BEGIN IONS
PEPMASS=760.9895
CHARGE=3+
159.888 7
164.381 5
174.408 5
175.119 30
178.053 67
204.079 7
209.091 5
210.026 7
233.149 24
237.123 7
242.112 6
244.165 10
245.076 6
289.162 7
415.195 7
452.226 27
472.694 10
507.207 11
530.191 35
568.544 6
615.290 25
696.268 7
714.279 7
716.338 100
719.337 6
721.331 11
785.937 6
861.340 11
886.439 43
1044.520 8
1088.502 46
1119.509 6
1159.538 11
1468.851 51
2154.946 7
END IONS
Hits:
1. C[Pyro-carbamidomethyl]EKEPSFTC[Carbamidomethyl]ASDGLTYYNR [likely, 70%]
2. another sequence or form [long shot, 30%]
Measured neutral mass: 2279.947 Da
Peak identities: y1 (175.119), y2 (289.162), y3 (452.226), b8-H2O^2 (472.694), b4 (530.191), y4 (615.290), b6-H2O (696.268), b6 (714.279), y5 (716.338), b7 (861.340), y7 (886.439), y9 (1088.502), y10 (1159.538)

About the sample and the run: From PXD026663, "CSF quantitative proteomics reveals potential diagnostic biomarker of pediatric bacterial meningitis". Source organism: Homo sapiens. Sample conditions: material: cerebrospinal fluid. The digestion used trypsin. Instrument | Q Exactive. Where isotope peaks gave a fragment's charge, it was converted to its singly charged m/z.